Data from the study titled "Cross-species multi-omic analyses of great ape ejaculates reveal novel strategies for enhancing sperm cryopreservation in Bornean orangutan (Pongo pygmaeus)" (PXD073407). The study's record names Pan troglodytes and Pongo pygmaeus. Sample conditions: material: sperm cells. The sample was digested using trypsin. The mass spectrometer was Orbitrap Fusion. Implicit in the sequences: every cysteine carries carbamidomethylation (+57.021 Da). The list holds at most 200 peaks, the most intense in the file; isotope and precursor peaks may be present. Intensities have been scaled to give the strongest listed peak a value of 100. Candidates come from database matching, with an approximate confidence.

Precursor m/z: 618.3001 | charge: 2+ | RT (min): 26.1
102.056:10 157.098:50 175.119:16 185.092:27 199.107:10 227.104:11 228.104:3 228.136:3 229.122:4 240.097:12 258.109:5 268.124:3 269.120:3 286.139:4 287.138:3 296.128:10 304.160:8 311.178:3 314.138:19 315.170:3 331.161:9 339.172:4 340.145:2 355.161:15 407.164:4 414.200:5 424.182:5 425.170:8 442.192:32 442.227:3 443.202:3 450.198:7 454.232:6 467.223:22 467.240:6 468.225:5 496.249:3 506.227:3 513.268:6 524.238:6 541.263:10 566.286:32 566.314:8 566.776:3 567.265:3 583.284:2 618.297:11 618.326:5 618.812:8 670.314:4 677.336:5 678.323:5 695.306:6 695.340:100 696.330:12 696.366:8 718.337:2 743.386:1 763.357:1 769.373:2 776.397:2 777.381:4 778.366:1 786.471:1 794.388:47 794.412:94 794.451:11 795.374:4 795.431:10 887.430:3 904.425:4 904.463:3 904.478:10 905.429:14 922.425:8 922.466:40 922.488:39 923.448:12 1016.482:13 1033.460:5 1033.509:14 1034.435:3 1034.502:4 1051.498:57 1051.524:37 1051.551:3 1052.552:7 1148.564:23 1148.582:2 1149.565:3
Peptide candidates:
* SPEQVEVYER - 99%
Modified residues: none
Chemical formula: C53H82N14O20
Cleavages seen: 9 of 9
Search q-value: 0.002
Taxon: Pongo pygmaeus
Neutral mass: 1234.586 Da
Termini: one end was not made by the enzyme
Residues whose order the peaks leave open: none
Peak annotations:
102.056 → Imm-E
157.098 → a2
175.119 → y1
185.092 → b2
199.107 → int PE-CO
227.104 → int PE
228.136 → int QV
240.097 → int EQ-H2O
258.109 → int EQ
286.139 → a3
287.138 → y2-NH3
296.128 → b3-H2O
304.160 → y2
314.138 → b3
339.172 → y5-H2O++
355.161 → int PEQ
414.200 → a4
424.182 → b4-H2O
425.170 → b4-NH3
442.192 → b4
450.198 → y3-NH3
454.232 → int PEQV
467.223 → y3
468.225 → y3 13C
513.268 → a5
524.238 → b5-NH3
541.263 → b5
566.286 → y4
618.297 → precursor++
670.314 → b6
677.336 → y5-H2O
678.323 → y5-NH3
695.340 → y5
769.373 → b7
776.397 → y6-H2O
777.381 → y6-NH3
794.412 → y6
904.463 → y7-H2O
905.429 → y7-NH3
922.466 → y7
1033.509 → y8-H2O
1051.498 → y8
1148.564 → y9
1149.565 → y9 13C